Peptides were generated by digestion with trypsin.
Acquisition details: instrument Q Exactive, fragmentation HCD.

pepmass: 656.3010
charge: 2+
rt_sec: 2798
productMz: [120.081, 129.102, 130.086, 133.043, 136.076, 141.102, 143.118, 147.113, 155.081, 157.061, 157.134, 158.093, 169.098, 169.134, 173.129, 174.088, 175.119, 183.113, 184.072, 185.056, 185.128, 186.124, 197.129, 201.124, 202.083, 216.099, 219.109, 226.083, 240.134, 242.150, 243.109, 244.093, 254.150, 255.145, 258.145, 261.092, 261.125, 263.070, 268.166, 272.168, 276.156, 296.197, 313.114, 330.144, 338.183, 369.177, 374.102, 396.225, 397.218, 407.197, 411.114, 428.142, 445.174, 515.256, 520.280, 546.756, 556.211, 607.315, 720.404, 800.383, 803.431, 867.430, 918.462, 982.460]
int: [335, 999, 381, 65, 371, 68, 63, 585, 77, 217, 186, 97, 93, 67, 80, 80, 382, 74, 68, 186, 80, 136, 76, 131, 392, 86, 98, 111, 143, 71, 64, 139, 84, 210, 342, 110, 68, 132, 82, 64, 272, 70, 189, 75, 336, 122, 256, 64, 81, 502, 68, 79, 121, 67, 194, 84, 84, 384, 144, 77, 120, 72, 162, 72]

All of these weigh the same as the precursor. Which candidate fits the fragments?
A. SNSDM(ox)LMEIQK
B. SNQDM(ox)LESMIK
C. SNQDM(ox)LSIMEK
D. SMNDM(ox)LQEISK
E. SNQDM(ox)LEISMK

SNQDM(ox)LSIMEK, candidate C.

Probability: 99%
Peak annotations: y1-H2O 129.102; y1 147.113; y3 407.197; b2 202.083; y5 607.315; y1-NH3 130.086; y2-H2O 258.145; y2 276.156; y4 520.280; b3-NH3 313.114; b2-NH3 185.056; y8-CH4SO 918.462; y6 720.404; b4 445.174; y7-CH4SO 803.431; y9-H2O^2+ 546.756; a2 174.088; b4-NH3 428.142; b3 330.144; y8 982.460; y7 867.430; b2-H2O 184.072